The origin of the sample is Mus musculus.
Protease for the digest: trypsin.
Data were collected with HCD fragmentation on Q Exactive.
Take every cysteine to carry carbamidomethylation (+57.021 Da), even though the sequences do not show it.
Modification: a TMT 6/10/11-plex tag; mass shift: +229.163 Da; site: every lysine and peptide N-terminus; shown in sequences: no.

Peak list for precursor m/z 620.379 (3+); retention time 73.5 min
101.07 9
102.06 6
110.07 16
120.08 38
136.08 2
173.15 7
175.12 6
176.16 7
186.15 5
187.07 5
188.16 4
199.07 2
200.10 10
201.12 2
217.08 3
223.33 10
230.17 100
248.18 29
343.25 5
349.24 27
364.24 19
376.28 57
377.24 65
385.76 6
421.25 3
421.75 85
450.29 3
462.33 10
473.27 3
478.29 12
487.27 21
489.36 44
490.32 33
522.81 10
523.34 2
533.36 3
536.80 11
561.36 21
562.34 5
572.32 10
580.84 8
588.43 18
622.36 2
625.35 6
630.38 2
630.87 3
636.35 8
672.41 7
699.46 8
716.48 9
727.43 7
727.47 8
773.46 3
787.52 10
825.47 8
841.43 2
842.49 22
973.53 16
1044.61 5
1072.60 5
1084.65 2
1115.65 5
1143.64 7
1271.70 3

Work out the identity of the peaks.
mz,ion
101.07,Imm-Q
200.10,int AQ
230.17,tag ion
364.24,b4^2+
376.28,y1
421.75,b5^2+
487.27,b6^2+
489.36,y2
536.80,b7^2+
572.32,b8^2+
588.43,y3
636.35,b9^2+
699.46,y4-NH3
716.48,y4
727.47,b4
787.52,y5
825.47,b5-NH3
842.49,b5
973.53,b6
1044.61,a7
1072.60,b7
1115.65,a8
1143.64,b8
1271.70,b9

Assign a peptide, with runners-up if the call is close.
RLIDDMVAQVLK
P(correct): 0.99

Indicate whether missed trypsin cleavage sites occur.
The count is 1, after R1.

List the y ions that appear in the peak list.
y1, y2, y3, y4 and y5.